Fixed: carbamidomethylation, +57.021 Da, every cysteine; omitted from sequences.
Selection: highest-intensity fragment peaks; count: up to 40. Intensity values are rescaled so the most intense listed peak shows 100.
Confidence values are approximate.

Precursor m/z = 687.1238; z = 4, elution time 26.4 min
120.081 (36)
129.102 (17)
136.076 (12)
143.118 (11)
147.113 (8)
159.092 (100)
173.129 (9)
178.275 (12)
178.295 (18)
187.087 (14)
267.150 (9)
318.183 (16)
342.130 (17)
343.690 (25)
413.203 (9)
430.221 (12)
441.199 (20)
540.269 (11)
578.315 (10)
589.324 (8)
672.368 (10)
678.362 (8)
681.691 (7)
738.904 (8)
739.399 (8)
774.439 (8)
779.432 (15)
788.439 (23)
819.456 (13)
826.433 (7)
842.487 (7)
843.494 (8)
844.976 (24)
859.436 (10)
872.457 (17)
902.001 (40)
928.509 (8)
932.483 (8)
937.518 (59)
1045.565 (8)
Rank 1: GLFISIHDKGHIASVLNAWPEDVVK, good
Modified residues: none | Backbone bonds with an ion: 10 of 24 | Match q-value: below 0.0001 | Observed mass: 2744.466 Da
Ion assignments: 147.113 = y1, 173.129 = y3^2+, 589.324 = y5, 343.690 = y6^2+, 872.457 = y7, 318.183 = b3, 738.904 = b14^2+, 788.439 = b15^2+, 844.976 = b16^2+, 902.001 = b17^2+, 937.518 = b18^2+, 129.102 = y1-H2O, 779.432 = b15-H2O^2+, 928.509 = b18-H2O^2+, 143.118 = a2, 342.130 = PED internal, 441.199 = PEDV internal, 540.269 = PEDVV internal, 120.081 = imm F, 159.092 = imm W, 739.399 = b14^2+ M+1

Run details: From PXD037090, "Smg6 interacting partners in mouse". Organism of origin: Mus musculus. Proteins were proteolysed with trypsin. Instrument: LTQ Orbitrap Elite; fragmentation: HCD.